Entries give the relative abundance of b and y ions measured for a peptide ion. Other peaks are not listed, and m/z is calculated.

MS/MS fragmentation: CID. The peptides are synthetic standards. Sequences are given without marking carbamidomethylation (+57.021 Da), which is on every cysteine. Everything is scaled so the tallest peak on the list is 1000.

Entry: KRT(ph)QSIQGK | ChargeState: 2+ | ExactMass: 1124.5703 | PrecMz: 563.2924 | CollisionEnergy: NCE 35
ProductMz | intensity | annotation
---: | ---: | ---:
204.134 | 180 | y2
285.203 | 170 | b2
332.193 | 220 | y3
341.158 | 20 | b5^2+
397.700 | 20 | b6^2+
421.194 | 10 | y7^2+
445.277 | 140 | y4
461.729 | 280 | b7^2+
466.217 | 190 | b3
490.240 | 250 | b8^2+
499.245 | 1000 | y8^2+
532.309 | 290 | y5
594.276 | 90 | b4
660.367 | 270 | y6
681.308 | 100 | b5
794.392 | 370 | b6
841.382 | 90 | y7
922.451 | 310 | b7
979.472 | 120 | b8
997.483 | 100 | y8

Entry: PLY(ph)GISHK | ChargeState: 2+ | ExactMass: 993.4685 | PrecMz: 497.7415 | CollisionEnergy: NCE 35
ProductMz | intensity | annotation
---: | ---: | ---:
147.113 | 50 | y1
211.144 | 220 | b2
284.172 | 50 | y2
371.204 | 200 | y3
392.673 | 30 | y6^2+
424.689 | 210 | b7^2+
449.215 | 240 | y7^2+
454.174 | 280 | b3
484.288 | 30 | y4
511.195 | 80 | b4
541.309 | 220 | y5
624.279 | 270 | b5
711.311 | 100 | b6
784.339 | 1000 | y6
848.370 | 510 | b7
897.423 | 230 | y7

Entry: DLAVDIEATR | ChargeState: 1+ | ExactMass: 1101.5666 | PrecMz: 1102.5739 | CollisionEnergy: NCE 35
ProductMz | intensity | annotation
---: | ---: | ---:
347.204 | 60 | y3
476.246 | 20 | y4
514.251 | 10 | b5
589.330 | 590 | y5
627.335 | 10 | b6
704.357 | 40 | y6
803.426 | 20 | y7
827.415 | 20 | b8
874.463 | 60 | y8
928.462 | 20 | b9
987.547 | 1000 | y9

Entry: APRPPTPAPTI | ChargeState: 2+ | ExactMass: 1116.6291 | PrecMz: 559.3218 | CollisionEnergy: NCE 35
ProductMz | intensity | annotation
---: | ---: | ---:
233.150 | 60 | y2
325.198 | 60 | b3
330.202 | 610 | y3
359.206 | 30 | b7^2+
394.724 | 30 | b8^2+
401.239 | 20 | y4
443.251 | 150 | b9^2+
475.277 | 10 | y9^2+
493.775 | 280 | b10^2+
498.292 | 300 | y5
523.803 | 90 | y10^2+
620.352 | 270 | b6
717.404 | 30 | b7
788.441 | 1000 | b8
793.445 | 80 | y8
949.547 | 20 | y9
986.542 | 10 | b10

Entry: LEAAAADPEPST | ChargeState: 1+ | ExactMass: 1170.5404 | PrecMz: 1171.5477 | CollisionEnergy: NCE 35
ProductMz | intensity | annotation
---: | ---: | ---:
385.208 | 10 | b4
456.245 | 50 | b5
527.282 | 70 | b6
530.246 | 570 | y5
642.309 | 410 | b7
645.273 | 330 | y6
716.310 | 120 | y7
739.362 | 30 | b8
787.347 | 160 | y8
858.384 | 160 | y9
868.405 | 1000 | b9
929.421 | 150 | y10
965.457 | 10 | b10
1052.490 | 520 | b11

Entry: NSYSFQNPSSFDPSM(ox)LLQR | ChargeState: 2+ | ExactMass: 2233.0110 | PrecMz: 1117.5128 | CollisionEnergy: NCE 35
ProductMz | intensity | annotation
---: | ---: | ---:
365.146 | 20 | b3
416.262 | 50 | y3
452.178 | 10 | b4
529.346 | 70 | y4
599.246 | 10 | b5
648.816 | 10 | y11^2+
676.381 | 30 | y5
697.343 | 20 | y12^2+
727.305 | 70 | b6
754.364 | 20 | y13^2+
763.413 | 30 | y6
818.393 | 20 | y14^2+
841.348 | 200 | b7
860.466 | 930 | y7
891.928 | 80 | y15^2+
935.444 | 190 | y16^2+
938.400 | 30 | b8
975.493 | 460 | y8
1016.975 | 110 | y17^2+
1025.432 | 60 | b9
1060.491 | 100 | y18^2+
1122.561 | 20 | y9
1209.593 | 170 | y10
1259.533 | 100 | b11
1296.625 | 70 | y11
1374.560 | 400 | b12
1393.678 | 1000 | y12
1507.721 | 330 | y13
1558.645 | 10 | b14
1635.780 | 80 | y14
1705.680 | 30 | b15
1782.848 | 20 | y15
1818.764 | 30 | b16
1869.880 | 30 | y16
1931.848 | 30 | b17

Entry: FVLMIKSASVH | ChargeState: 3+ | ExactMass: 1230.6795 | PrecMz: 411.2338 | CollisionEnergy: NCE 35
ProductMz | intensity | annotation
---: | ---: | ---:
156.077 | 20 | y1
247.144 | 80 | b2
360.228 | 10 | b3
366.727 | 10 | b6^2+
371.216 | 20 | y7^2+
436.737 | 40 | y8^2+
493.279 | 1000 | y9^2+
500.246 | 30 | y5
542.813 | 50 | y10^2+

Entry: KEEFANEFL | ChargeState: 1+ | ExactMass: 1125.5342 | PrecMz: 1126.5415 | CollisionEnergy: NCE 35
ProductMz | intensity | annotation
---: | ---: | ---:
387.187 | 20 | b3
534.256 | 70 | b4
605.293 | 160 | b5
719.336 | 140 | b6
740.361 | 60 | y6
848.378 | 550 | b7
869.404 | 40 | y7
995.447 | 1000 | b8
998.447 | 30 | y8

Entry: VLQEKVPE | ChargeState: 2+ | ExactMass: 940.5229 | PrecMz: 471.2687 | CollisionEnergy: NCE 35
ProductMz | intensity | annotation
---: | ---: | ---:
213.160 | 230 | b2
245.113 | 1000 | y2
299.682 | 10 | b5^2+
341.218 | 110 | b3
344.182 | 40 | y3
365.193 | 550 | y6^2+
397.742 | 110 | b7^2+
421.735 | 150 | y7^2+
598.356 | 90 | b5
601.319 | 260 | y5
697.424 | 930 | b6
729.378 | 550 | y6
842.462 | 20 | y7